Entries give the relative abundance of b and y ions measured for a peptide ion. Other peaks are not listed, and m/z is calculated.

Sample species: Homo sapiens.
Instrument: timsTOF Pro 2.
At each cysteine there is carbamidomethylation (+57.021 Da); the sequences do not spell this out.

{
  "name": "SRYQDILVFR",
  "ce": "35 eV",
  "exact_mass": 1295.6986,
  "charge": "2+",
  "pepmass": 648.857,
  "mz": [322.187,421.256,534.340,647.424,650.289,762.451,763.373,876.457,890.509,1053.573,1122.594],
  "i": [74,43,100,51,57,75,62,41,42,5,55],
  "ann": ["y2","y3","y4","y5","b5","y6","b6","b7","y7","y8","b9"]
}

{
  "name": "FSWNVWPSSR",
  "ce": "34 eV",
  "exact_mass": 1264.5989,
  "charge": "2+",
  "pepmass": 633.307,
  "mz": [421.187,446.236,535.230,632.315,634.298,731.383,820.378,845.426,1118.538],
  "i": [79,83,100,40,69,65,58,64,93],
  "ann": ["b3","y4","b4","y5","b5","y6","b6","y7","y9"]
}

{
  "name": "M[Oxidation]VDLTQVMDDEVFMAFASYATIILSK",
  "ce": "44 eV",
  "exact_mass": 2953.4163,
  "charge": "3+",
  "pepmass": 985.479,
  "mz": [803.397,908.545,934.437,995.577,1213.683],
  "i": [97,77,100,90,61],
  "ann": ["b7","y8","b8","y9","y11"]
}

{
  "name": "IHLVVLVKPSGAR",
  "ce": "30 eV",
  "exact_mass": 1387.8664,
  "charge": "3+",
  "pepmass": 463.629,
  "mz": [251.150,303.178,364.234,390.210,414.259,463.303,463.793,487.262,513.327,562.371,569.869,615.357,675.455,714.426,827.510,926.578],
  "i": [21,42,40,35,44,83,38,100,39,80,53,37,21,49,23,31],
  "ann": ["b2","y3","b3","y4","y8++","b4","y9++","y5","y10++","b5","y11++","y6","b6","y7","y8","y9"]
}

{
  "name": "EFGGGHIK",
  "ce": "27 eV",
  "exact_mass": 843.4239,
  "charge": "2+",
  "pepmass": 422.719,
  "mz": [260.197,511.299,568.320,585.242,698.326,715.389],
  "i": [83,100,65,39,38,88],
  "ann": ["y2","y5","y6","b6","b7","y7"]
}

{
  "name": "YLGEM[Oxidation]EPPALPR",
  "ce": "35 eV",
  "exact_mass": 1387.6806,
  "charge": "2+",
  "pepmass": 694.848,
  "mz": [463.219,610.254,650.398,779.441,836.349,926.476,1004.439,1055.519,1112.541,1117.523],
  "i": [45,48,58,100,64,50,62,69,87,50],
  "ann": ["b4","b5","y6","y7","b7","y8","b9","y9","y10","b10"]
}

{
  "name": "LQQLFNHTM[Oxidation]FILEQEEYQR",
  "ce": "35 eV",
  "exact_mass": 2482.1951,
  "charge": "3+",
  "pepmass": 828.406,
  "mz": [242.150,303.178,370.208,466.241,483.293,491.217,547.759,565.277,595.283,630.361,638.811,695.353,724.326,744.404,751.353,751.895,816.416,852.385,870.406,880.445,881.463,944.967,981.427,982.510,1000.962,1009.488,1057.504,1091.020,1094.511,1121.533,1129.546,1185.563,1276.614,1389.698,1502.782],
  "i": [27,46,36,55,31,44,30,43,61,60,51,79,34,27,81,65,73,28,51,47,25,39,100,33,45,21,42,66,37,68,16,45,37,16,48],
  "ann": ["b2","y2","b3","y3","b4","y7++","y8++","b9++","y4","b5","b10++","b11++","y5","b6","y11++","b12++","b13++","y6","y13++","b14++","b7","b15++","y7","b8","y15++","b16++","y16++","b17++","y8","y17++","b9","y18++","b10","b11","b12"]
}

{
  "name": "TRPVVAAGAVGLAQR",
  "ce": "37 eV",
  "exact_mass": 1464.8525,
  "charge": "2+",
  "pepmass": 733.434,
  "mz": [544.320,624.383,643.389,714.426,752.441,823.478,842.484,913.521,1012.590,1208.711],
  "i": [50,88,89,35,79,64,61,100,61,52],
  "ann": ["y5","b6","y6","y7","b8","b9","y9","y10","y11","y13"]
}

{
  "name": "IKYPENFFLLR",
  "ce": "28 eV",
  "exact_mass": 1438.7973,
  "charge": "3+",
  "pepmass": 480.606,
  "mz": [401.287,405.237,405.250,548.355,695.424,745.388,809.467,892.456,1035.562],
  "i": [54,27,68,95,55,100,69,34,39],
  "ann": ["y3","y6++","b3","y4","y5","b6","y6","b7","y8"]
}

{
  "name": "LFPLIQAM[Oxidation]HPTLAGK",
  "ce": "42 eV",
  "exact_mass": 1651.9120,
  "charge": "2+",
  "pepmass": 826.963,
  "mz": [261.160,275.171,471.297,489.303,584.381,586.356,712.439,723.415,783.476,870.450,930.512,941.487,1067.571,1069.546,1182.630,1295.714,1378.755,1392.767,1449.792],
  "i": [87,15,69,95,36,72,24,73,49,41,100,39,45,78,53,44,50,33,36],
  "ann": ["b2","y3","b4","y5","b5","y6","b6","y7","b7","y8","b8","y9","b9","y10","y11","y12","b12","y13","b13"]
}

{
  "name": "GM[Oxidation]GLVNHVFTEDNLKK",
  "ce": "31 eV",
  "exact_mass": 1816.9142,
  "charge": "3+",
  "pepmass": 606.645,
  "mz": [722.383,746.404,807.436,847.452,994.520],
  "i": [100,32,62,31,52],
  "ann": ["y12++","y6","y14++","y7","y8"]
}